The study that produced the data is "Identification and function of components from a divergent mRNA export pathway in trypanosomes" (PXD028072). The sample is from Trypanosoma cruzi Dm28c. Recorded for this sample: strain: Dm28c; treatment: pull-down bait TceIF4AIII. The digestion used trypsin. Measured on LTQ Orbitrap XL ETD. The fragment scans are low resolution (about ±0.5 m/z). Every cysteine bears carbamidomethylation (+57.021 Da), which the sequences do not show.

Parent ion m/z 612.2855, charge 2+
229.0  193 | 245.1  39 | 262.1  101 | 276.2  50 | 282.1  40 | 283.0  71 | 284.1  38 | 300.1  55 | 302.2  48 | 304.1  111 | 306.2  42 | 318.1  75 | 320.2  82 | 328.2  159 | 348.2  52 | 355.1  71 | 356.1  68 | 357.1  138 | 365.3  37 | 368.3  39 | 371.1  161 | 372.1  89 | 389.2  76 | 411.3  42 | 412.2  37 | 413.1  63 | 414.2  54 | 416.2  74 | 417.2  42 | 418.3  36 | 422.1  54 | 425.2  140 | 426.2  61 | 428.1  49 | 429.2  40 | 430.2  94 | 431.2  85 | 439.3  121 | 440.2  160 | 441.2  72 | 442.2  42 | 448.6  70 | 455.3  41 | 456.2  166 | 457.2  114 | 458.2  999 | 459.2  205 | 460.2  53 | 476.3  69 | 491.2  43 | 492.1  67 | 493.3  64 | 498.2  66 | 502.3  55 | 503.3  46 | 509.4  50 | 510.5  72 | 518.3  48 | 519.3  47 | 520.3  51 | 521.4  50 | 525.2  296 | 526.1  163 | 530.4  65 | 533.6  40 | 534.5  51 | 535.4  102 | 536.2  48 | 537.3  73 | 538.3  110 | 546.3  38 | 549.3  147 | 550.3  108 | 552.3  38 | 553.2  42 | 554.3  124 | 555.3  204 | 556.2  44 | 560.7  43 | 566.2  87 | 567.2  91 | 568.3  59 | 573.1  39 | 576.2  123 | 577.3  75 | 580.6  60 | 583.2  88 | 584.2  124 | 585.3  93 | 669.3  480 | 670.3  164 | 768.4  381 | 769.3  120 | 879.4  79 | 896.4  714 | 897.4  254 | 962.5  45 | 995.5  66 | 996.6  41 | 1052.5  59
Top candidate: NGGVQVDEYSR (prob. 99%)
Mods: none
Formula: C50H78N16O20
Monoisotopic mass: 1222.5578 Da
Precursor error: -1.1 ppm
Share of listed intensity explained: 35%
Bonds covered: 8 of 10
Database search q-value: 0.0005
Precursor neutral mass: 1222.556 Da
Order not shown by the fragments: N1-G2, S10-R11
Peak labels: 229.0 is b3, 245.1 is y2-NH3, 262.1 is y2, 300.1 is a4, 328.2 is b4, 425.2 is y3, 439.3 is b5-NH3, 456.2 is b5, 538.3 is b6-NH3, 554.3 is y4, 555.3 is b6, 556.2 is b6 M+1, 669.3 is y5, 768.4 is y6, 769.3 is y6 M+1, 879.4 is y7-NH3, 896.4 is y7, 897.4 is y7 M+1, 962.5 is b9, 995.5 is y8, 996.6 is y8 M+1, 1052.5 is y9